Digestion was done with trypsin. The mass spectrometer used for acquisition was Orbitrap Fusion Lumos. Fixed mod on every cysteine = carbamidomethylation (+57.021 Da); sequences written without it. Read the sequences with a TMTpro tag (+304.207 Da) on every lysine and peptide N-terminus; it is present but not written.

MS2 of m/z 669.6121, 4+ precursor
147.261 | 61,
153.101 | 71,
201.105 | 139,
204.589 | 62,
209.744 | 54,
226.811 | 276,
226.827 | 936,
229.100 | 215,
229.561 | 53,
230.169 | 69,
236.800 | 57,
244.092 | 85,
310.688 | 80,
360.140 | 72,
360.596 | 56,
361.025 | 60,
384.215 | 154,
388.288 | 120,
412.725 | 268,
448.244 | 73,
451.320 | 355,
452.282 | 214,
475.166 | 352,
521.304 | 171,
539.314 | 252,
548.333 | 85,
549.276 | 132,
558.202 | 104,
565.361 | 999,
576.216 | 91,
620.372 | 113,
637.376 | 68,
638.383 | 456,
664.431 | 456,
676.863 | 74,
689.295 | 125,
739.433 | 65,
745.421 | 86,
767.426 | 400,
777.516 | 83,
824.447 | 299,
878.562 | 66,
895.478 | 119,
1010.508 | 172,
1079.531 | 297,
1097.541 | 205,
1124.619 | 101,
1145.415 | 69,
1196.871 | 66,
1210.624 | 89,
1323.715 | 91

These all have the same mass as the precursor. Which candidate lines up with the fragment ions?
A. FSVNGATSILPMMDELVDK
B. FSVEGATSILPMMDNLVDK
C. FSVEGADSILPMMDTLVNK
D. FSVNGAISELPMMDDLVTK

C fits best. In terms of matched b and y ions, the counts are 4 for A, 7 for B, 17 for C and 4 for D.

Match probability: 0.99
Peak annotations: int PM-CO 201.105, int PM 229.100, int GAD 244.092, int PMM 360.140, y1 451.320, b1 452.282, int PMMD 475.166, b2-H2O 521.304, b2 539.314, y2-NH3 548.333, y2 565.361, int PMMDT 576.216, b3-H2O 620.372, b3 638.383, y3 664.431, y9^2 676.863, int PMMDTL 689.295, a4 739.433, b4 767.426, y4 777.516, b5 824.447, y5 878.562, b6 895.478, b7 1010.508, b8-H2O 1079.531, b8 1097.541, y7 1124.619, b9 1210.624, b10 1323.715